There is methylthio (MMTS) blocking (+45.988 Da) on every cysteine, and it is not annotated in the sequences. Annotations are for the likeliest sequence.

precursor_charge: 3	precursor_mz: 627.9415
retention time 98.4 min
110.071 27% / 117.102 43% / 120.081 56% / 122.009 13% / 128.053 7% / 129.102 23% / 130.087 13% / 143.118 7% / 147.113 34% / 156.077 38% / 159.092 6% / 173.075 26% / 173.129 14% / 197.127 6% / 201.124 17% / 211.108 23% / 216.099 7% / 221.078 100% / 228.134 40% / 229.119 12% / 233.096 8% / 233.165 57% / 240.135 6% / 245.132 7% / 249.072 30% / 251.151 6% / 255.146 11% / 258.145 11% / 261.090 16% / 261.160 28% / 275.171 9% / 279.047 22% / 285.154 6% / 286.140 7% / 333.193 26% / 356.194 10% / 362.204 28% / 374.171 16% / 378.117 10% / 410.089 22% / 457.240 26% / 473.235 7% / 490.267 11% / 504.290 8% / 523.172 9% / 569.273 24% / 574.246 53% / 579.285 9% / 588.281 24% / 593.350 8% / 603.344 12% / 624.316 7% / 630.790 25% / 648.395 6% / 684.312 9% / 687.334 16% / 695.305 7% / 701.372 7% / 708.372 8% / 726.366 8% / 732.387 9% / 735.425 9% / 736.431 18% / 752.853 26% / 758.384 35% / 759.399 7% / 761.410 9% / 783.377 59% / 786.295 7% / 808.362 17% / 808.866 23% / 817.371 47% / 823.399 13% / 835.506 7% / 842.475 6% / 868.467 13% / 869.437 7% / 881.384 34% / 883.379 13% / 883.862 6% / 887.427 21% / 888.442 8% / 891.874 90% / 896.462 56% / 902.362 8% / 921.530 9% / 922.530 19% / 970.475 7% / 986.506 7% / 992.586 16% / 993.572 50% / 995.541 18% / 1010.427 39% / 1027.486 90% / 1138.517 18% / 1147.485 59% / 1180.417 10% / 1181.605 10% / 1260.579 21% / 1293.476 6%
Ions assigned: 110.071 immonium H; 129.102 y1-H2O; 130.087 y1-NH3; 147.113 y1; 221.078 a2; 249.072 b2; 258.145 y2-NH3; 275.171 y2; 362.204 y3; 374.171 int(EML); 378.117 b3; 410.089 int(CEM); 457.240 int(LQSQ); 473.235 y4-NH3; 490.267 y4; 523.172 int(CEML); 574.246 y9²⁺; 603.344 y5; 630.790 y10²⁺; 687.334 y11²⁺; 732.387 y6; 752.853 y12²⁺; 808.362 y13-H2O²⁺; 808.866 y13-NH3²⁺; 817.371 y13²⁺; 881.384 y7; 891.874 y14²⁺; 1010.427 y8; 1147.485 y9; 1260.579 y10
Suggested sequence: VCEMLLHECELQSQK (confidence 99%)
Calculated monoisotopic mass: 1880.7963 Da
Precursor mass error: +3.4 ppm
Matched intensity: 41%
Bonds covered: 14 of 14
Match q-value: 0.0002
Residues whose order the peaks leave open: none
Another precursor seems to contribute: VQGFDDFLWK/2 at m/z 627.81, with 228.134 b2; 285.154 b3; 333.193 y2; 708.372 y5; 823.399 y6; 1027.486 y8

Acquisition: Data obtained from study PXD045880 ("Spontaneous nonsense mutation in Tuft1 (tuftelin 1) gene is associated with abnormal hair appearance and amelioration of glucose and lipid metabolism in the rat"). This sample is of Rattus norvegicus origin. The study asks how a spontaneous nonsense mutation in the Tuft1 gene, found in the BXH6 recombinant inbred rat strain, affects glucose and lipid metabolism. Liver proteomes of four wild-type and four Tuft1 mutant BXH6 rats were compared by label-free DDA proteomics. Experimental condition: strain: BXH6 recombinant inbred; material: liver; genotype: wild type. Proteins were digested with trypsin. Instrument: Orbitrap Exploris 480, HCD.